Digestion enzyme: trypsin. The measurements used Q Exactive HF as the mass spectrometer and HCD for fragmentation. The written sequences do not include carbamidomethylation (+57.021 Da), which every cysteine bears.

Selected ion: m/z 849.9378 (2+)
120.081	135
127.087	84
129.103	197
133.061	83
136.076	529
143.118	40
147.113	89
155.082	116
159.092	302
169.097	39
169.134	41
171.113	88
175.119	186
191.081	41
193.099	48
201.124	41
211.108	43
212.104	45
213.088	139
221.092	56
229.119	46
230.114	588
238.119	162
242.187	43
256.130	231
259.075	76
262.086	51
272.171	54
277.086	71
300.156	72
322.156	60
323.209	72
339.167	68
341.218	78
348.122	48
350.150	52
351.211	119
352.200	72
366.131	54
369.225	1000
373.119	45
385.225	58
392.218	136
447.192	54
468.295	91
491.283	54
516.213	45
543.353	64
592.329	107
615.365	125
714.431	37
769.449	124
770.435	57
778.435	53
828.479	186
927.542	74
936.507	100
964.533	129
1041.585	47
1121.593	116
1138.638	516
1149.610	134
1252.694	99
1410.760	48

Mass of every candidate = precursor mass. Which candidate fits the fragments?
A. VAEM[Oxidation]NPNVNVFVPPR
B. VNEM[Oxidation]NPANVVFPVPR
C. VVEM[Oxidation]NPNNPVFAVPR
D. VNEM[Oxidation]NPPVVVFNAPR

A, peptide VAEM[Oxidation]NPNVNVFVPPR. The b and y ion matches total 14 for A, 6 for B, 2 for C and 2 for D.

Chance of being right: 0.99
Ions assigned: 369.225: y3; 1138.638: y10; 175.119: y1; 828.479: y7; 120.081: immonium F; 615.365: y5; 1252.694: y11; 468.295: y4; 171.113: b2; 927.542: y8; 352.200: y3-NH3; 300.156: b3; 272.171: y2; 447.192: b4; 348.122: int(AEM[Oxidation]); 1041.585: y9; 143.118: a2; 714.431: y6